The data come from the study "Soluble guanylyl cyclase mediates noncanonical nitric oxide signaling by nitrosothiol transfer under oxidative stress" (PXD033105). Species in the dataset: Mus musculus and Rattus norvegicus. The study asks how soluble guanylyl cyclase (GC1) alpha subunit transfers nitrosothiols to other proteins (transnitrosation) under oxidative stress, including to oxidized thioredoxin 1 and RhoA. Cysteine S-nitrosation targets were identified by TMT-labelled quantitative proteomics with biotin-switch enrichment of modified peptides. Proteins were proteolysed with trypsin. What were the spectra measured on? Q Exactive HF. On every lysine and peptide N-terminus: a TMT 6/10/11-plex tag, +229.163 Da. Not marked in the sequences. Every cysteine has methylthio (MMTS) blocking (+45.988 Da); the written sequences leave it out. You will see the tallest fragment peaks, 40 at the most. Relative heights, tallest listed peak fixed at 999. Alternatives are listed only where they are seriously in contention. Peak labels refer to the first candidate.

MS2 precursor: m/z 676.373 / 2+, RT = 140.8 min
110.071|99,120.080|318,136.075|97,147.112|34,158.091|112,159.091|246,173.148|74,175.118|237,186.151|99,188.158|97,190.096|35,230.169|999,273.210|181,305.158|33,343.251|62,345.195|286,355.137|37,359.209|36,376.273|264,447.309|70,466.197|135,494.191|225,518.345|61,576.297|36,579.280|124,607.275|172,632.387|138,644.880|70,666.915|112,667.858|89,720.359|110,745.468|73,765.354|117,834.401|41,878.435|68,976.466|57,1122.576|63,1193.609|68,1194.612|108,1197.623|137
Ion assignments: 376.273: y1 | 447.309: y2 | 518.345: y3 | 632.387: y4 | 745.468: y5 | 345.195: b1 | 494.191: b2 | 607.275: b3 | 720.359: b4 | 834.401: b5 | 976.466: b7 | 466.197: a2 | 579.280: a3 | 667.858: precursor-NH3++ | 230.169: whole tag
Shortlist:
1. DCLINAAK - very strong
Formula: C52[13C]8H104N12[15N]2O16S2 | Calculated monoisotopic mass: 1350.7405 Da | Intensity explained: 52% | Backbone bonds with an ion: 7 of 7 | Precursor neutral mass: 1350.731 Da